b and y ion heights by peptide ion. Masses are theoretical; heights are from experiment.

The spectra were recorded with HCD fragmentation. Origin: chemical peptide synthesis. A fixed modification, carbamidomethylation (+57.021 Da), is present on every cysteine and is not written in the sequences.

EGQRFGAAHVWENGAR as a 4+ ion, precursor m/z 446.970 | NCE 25
152.092 7 y3^2
175.119 30 y1
246.156 23 y2
303.178 100 y3
409.201 7 b8^2
417.220 90 y4
477.731 13 b9^2
484.738 23 y8^2
490.916 50 y13^3
520.257 27 y9^2
533.603 17 y14^3
546.263 37 y5
552.610 33 y15^3
555.776 43 y10^2
584.286 93 y11^2
657.821 23 y12^2
684.826 7 b12^2
732.342 50 y6
831.411 27 y7

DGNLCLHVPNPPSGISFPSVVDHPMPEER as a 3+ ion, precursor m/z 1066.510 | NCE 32
175.119 16 y1
287.099 11 b3
304.162 23 y2
400.183 5 b4
448.208 10 y7^2
530.257 30 y4
604.790 4 y10^2
609.290 2 b11^2
661.297 4 y5
696.832 32 y12^2
758.350 77 y6
770.367 5 y13^2
810.356 16 b7
813.883 4 y14^2
895.409 100 y7
909.425 21 b8
990.978 7 y18^2
1010.436 21 y8
1039.504 89 y19^2
1096.526 4 y20^2
1109.504 14 y9
1120.520 12 b10
1145.052 25 y21^2
1194.586 5 y22^2
1208.573 3 y10
1295.605 9 y11
1392.658 55 y12
1539.726 8 y13
1541.747 3 y28^2
1626.758 14 y14

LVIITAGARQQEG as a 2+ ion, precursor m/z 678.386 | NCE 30
205.082 2 y2
213.160 90 b2
326.244 62 b3
333.140 2 y3
439.328 6 b4
459.225 3 y9^2
540.376 4 b5
617.300 9 y5
688.337 9 y6
745.359 64 y7
816.396 50 y8
895.572 6 b9
917.444 100 y9
1030.528 50 y10
1143.612 31 y11

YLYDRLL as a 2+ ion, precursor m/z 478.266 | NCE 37
132.102 6 y1
277.155 10 b2
401.287 60 y3
516.314 28 y4
679.377 100 y5
792.461 41 y6